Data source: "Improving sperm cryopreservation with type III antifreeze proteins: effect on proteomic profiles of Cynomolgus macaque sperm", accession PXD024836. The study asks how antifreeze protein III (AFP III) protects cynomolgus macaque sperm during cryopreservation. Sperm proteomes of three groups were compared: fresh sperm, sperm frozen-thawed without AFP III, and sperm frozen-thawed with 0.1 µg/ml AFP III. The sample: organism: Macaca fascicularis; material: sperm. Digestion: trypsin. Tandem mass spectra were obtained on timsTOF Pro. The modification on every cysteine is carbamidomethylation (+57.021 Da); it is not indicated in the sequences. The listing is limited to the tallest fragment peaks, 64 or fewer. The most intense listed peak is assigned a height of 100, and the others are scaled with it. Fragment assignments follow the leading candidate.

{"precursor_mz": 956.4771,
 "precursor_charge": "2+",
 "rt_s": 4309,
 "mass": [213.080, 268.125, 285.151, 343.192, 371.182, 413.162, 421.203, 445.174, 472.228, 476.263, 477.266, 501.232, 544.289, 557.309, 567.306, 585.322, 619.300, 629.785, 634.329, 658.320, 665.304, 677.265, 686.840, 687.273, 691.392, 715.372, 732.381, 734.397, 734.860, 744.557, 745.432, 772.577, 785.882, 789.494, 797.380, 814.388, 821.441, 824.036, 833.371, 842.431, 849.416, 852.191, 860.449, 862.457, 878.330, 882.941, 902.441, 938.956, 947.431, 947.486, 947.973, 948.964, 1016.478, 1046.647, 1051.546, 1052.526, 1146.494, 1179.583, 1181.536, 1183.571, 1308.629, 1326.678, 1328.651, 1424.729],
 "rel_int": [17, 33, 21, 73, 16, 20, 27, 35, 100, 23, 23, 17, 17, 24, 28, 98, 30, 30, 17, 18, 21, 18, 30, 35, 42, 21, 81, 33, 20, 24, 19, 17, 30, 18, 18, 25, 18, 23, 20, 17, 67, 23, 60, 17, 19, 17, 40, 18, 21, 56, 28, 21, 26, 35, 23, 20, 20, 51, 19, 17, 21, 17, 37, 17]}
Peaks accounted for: none made
Top candidate: unknown
Neutral mass: 1910.940 Da